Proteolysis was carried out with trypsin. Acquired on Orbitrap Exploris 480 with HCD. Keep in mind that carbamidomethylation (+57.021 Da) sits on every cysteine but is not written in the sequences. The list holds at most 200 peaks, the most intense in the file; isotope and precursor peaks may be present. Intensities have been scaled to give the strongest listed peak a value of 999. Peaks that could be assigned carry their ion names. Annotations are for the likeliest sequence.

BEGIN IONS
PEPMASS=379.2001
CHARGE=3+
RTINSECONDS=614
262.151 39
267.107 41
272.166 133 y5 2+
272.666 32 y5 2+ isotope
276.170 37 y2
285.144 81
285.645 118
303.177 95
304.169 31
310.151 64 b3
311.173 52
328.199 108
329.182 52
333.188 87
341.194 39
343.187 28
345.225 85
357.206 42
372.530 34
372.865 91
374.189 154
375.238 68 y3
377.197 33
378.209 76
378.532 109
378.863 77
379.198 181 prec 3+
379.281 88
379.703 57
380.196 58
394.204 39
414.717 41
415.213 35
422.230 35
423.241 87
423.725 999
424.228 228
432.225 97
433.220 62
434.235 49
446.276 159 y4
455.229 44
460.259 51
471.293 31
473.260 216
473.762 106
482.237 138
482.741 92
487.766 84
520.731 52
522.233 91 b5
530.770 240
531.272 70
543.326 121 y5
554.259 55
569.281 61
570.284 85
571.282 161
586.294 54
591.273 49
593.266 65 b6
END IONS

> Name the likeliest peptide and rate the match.
HATPDAPAVTR (high, 99%)
Probable second peptide in the scan: KQAQDVVREEASR (4+), giving y2 262.15, b3 328.20, y3 333.19, b5 571.28, y5 591.27